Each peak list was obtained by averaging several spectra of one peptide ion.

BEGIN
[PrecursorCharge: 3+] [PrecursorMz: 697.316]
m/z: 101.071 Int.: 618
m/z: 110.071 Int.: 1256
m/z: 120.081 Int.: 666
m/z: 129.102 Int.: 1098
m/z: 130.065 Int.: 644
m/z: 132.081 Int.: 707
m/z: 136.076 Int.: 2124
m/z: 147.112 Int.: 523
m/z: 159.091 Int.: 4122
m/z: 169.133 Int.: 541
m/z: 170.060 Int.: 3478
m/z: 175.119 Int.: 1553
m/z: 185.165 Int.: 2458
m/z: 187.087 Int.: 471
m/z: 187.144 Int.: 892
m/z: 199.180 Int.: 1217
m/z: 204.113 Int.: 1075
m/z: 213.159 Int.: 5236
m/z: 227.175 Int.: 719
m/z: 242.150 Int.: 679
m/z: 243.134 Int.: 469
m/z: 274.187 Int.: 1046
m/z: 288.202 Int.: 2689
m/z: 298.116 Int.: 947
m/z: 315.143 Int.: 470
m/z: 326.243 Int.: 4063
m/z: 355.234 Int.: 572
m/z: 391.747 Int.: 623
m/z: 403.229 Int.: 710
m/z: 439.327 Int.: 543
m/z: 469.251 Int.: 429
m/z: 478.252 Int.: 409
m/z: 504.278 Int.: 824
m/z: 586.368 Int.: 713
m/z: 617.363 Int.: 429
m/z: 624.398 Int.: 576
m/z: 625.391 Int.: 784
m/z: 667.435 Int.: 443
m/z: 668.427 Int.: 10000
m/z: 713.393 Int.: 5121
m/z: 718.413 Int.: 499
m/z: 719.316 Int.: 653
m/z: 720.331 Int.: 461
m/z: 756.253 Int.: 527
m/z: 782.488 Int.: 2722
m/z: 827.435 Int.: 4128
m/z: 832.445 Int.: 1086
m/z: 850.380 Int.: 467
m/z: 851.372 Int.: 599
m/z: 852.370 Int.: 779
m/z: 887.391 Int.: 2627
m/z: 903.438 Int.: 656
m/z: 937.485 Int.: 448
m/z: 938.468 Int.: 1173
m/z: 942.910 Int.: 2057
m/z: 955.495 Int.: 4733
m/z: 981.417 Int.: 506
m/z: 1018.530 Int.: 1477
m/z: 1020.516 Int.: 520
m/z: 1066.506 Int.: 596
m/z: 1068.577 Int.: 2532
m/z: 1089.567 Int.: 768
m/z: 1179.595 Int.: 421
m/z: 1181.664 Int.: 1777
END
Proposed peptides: {"WQGQCSACHAWNTITEVR": "confident, 99%"}
Modified residues: none; Elemental formula: C89H132N28O27S2; Bonds covered: 10 of 17; From protein: DNA repair protein RadA (radA, P24554); Position in protein: 21-38; Organism: Escherichia coli
Matched peaks: y1 = 175.119; y2 = 274.187; y3 = 403.229; y4 = 504.278; y5 = 617.363; y6 = 718.413; y7 = 832.445; y8 = 1018.530; y9 = 1089.567; b2 = 315.143; y15-NH3 2+ = 851.372; b2-NH3 = 298.116; Q immonium = 101.071; H immonium = 110.071; W immonium = 159.091

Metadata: Source species: Escherichia coli. Fragmentation: HCD.